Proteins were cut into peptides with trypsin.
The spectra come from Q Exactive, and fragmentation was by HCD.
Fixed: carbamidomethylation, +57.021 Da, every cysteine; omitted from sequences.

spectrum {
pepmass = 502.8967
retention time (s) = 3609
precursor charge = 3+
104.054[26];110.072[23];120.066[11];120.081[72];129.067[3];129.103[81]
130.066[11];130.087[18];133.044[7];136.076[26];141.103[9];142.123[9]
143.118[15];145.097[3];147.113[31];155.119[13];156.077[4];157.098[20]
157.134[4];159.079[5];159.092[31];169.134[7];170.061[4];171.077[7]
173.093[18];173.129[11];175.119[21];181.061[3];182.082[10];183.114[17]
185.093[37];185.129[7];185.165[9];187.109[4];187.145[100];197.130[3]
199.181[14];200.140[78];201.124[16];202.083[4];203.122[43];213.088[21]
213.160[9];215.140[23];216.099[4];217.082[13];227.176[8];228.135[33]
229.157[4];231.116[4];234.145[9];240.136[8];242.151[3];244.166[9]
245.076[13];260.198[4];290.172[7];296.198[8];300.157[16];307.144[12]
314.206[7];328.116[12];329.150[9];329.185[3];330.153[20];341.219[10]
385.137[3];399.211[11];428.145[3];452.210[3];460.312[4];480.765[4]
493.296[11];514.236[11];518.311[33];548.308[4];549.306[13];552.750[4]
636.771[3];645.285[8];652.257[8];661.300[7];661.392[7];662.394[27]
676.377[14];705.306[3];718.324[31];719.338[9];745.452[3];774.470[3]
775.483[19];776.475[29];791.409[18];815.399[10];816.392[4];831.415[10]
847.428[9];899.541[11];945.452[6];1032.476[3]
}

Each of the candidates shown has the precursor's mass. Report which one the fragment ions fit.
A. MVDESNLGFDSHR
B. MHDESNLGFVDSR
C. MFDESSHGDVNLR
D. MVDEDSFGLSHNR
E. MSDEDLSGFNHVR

Choice A, MVDESNLGFDSHR. Matched b and y ions stand at 9 for A, 1 for B, 1 for C, 3 for D and 1 for E.

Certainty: 0.99
Explained peaks: [(104.05, "immonium M"), (110.07, "immonium H"), (120.08, "immonium F"), (175.12, "y1"), (203.12, "a2"), (231.12, "b2"), (399.21, "y3"), (514.24, "y4"), (661.30, "y5"), (718.32, "y6"), (831.42, "y7"), (945.45, "y8"), (1032.48, "y9")]